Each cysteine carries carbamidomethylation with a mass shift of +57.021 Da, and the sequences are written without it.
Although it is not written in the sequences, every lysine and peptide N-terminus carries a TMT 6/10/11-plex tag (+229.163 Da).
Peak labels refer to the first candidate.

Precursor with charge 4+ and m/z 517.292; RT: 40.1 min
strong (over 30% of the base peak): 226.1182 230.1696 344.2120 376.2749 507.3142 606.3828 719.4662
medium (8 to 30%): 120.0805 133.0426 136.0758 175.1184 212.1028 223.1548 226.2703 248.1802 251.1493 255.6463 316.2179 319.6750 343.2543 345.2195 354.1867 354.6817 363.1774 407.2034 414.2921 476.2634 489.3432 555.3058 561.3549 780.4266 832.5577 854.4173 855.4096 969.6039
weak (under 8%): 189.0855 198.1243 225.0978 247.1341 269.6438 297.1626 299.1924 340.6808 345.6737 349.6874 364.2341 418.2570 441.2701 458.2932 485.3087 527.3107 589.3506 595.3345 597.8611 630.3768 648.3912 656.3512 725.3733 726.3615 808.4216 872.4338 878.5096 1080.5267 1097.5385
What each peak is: 376.2749 y1, 507.3142 y2, 606.3828 y3, 719.4662 y4, 832.5577 y5, 969.6039 y6, 485.3087 y6++, 597.8611 y8++, 344.2120 b1, 441.2701 b2, 555.3058 b3, 656.3512 b4, 872.4338 b6, 1097.5385 b8, 780.4266 b12++, 589.3506 y3-NH3, 725.3733 b5-H2O, 726.3615 b5-NH3, 854.4173 b6-H2O, 855.4096 b6-NH3, 316.2179 a1, 527.3107 a3, 189.0855 int(TS), 198.1243 int(PQ-CO), 212.1028 int(PN), 223.1548 int(HL-CO), 226.1182 int(PQ), 251.1493 int(HL), 363.1774 int(PQH), 364.2341 int(HLL), 476.2634 int(PQHL), 230.1696 tag ion
Proposed sequence: NPNTSEPQHLLVMK, very high, 99%
Modifications: only the fixed ones
Calculated monoisotopic mass: 2065.1396 Da
Neutral mass: 2065.139 Da
Residues the ladder does not order: S5-E6, P7-Q8

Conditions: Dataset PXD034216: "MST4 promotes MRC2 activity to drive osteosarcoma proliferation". The analysed material came from Homo sapiens. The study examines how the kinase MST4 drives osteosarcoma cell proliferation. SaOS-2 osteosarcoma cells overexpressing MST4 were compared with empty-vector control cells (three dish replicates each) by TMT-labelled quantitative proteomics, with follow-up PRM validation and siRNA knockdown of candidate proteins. Digested with trypsin. Spectra were recorded on Orbitrap Fusion using HCD fragmentation.